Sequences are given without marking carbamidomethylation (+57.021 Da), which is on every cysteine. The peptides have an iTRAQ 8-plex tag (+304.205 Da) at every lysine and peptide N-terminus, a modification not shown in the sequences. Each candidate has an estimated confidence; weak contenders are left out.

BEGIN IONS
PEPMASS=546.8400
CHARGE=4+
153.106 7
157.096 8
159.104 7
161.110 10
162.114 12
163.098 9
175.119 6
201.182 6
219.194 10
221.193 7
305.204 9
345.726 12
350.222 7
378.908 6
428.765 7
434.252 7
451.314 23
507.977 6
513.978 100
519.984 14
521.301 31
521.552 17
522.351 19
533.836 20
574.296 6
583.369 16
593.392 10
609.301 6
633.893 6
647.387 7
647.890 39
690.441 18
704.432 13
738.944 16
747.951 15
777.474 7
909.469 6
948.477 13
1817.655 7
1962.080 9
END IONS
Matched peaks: 451.314 is y1; 522.351 is y2; 593.392 is y3; 690.441 is y4; 345.726 is y4++; 777.474 is y5; 434.252 is b1; 533.836 is b4++; 583.369 is b5++; 647.890 is b6++; 704.432 is b7++; 747.951 is b8++; 738.944 is b8-H2O++
Match: EISKVEISPAAK
Certainty: 99%
PTMs: only the fixed ones
Explained intensity: 39%
Cleavages seen: 9 of 11
Measured neutral mass: 2183.331 Da
Residues whose order the peaks leave open: I2-K4

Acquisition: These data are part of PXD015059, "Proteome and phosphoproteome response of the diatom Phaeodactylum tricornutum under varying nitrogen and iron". The biological material was derived from Phaeodactylum tricornutum. Recorded for this sample: material: cells; fraction: fraction 3. Instrument used: LTQ Orbitrap Velos.